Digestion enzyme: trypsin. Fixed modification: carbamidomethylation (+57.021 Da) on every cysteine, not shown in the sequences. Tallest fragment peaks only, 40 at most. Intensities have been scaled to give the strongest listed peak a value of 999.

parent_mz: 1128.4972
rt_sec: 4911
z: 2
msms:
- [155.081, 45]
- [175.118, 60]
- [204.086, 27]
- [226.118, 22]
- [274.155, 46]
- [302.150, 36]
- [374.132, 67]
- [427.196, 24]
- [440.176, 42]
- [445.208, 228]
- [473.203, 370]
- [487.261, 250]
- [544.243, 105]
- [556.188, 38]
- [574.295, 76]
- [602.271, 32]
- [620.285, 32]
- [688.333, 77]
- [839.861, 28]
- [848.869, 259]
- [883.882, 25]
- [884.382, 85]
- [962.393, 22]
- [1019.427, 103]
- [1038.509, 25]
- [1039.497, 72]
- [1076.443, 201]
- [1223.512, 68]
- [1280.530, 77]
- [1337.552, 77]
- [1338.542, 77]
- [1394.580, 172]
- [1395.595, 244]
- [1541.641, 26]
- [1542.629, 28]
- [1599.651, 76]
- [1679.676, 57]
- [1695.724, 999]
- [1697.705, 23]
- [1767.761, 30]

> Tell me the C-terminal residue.
Arginine, i.e. R.

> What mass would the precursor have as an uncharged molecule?
It is 2254.980 Da, since (m/z − 1.00728) × 2 gives that value.

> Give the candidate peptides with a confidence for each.
QDFVAPGFGGGFGGNCNSPTNR
How sure: confident, 99%

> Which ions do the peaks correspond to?
m/z 175.118: y(1) +R
m/z 487.261: y(4) +PTN
m/z 574.295: y(5) +S
m/z 688.333: y(6) +N
m/z 962.393: y(8) +NC
m/z 1019.427: y(9) +G
m/z 1076.443: y(10) +G
m/z 1223.512: y(11) +F
m/z 1280.530: y(12) +G
m/z 1337.552: y(13) +G
m/z 1394.580: y(14) +G
m/z 1541.641: y(15) +F
m/z 1695.724: y(17) +PG
m/z 883.882: y(18)^2 +A
m/z 839.861: y(17)-NH3^2
m/z 374.132: b(3)-NH3
m/z 473.203: b(4)-NH3
m/z 544.243: b(5)-NH3
m/z 155.081: internal PG
m/z 226.118: internal APG
m/z 302.150: internal PGF
m/z 1395.595: y(14) M+1

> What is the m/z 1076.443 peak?
The signal at m/z 1076.443 is annotated y(10): the last 10 residues (GGNCNSPTNR), charge 1+.

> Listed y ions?
y1, y4, y5, y6, y8, y9, y10, y11, y12, y13, y14, y15, y17 and y18.

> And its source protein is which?
laccase (SMACR_06098, A0A8S8ZT16), residues 39 to 60.